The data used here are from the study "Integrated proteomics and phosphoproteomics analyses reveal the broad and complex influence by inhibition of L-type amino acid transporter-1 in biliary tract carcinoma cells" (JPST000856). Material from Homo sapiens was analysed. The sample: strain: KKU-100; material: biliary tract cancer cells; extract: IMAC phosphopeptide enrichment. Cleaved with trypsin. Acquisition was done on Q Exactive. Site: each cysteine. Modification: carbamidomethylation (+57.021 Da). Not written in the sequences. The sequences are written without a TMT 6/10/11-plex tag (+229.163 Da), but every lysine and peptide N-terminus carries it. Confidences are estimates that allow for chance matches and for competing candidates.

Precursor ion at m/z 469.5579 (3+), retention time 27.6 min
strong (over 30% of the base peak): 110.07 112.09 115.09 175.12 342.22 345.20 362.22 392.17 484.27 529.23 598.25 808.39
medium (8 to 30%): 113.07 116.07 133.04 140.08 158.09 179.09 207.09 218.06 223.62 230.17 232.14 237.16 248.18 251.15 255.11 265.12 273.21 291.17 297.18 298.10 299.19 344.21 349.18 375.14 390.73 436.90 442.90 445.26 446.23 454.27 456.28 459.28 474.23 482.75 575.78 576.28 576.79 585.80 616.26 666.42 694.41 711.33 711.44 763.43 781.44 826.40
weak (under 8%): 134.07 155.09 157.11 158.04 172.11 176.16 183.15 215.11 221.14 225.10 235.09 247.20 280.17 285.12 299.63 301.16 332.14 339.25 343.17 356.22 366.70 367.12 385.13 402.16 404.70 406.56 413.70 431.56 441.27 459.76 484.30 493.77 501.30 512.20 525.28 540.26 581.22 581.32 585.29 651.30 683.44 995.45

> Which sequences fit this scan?
DRPLS(+79.97)HCGR (prob. 99%)

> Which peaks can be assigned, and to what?
mz,ion
175.12,y1
232.14,y2
392.17,y3
529.23,y4
265.12,y4²⁺
345.20,b1
501.30,b2
251.15,b2²⁺
711.44,b4
356.22,b4²⁺
157.11,y1-H2O
158.09,y1-NH3
215.11,y2-NH3
375.14,y3-NH3
512.20,y4-NH3
598.25,y5-H3PO4
299.63,y5-H3PO4²⁺
711.33,y6-H3PO4
808.39,y7-H3PO4
404.70,y7-H3PO4²⁺
482.75,y8-H3PO4²⁺
484.27,b2-NH3
581.32,b3-NH3
291.17,b3-NH3²⁺
694.41,b4-NH3
390.73,b5-H3PO4²⁺
683.44,a4
436.90,precursor-H3PO4³⁺
218.06,internal CG
298.10,internal HC
110.07,imm H
112.09,imm R-NH3
133.04,imm C(cam)
230.17,tag ion

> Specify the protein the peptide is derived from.
Insulin receptor substrate 2 (IRS2, Q9Y4H2), residues 546 to 554.

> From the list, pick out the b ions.
b1, b2 and b4.

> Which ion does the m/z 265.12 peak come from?
The m/z 265.12 peak is y4²⁺, meaning the last 4 residues (HCGR), charge 2+.

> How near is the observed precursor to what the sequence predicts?
A theoretical m/z of 469.5569 puts the error at +2.1 ppm.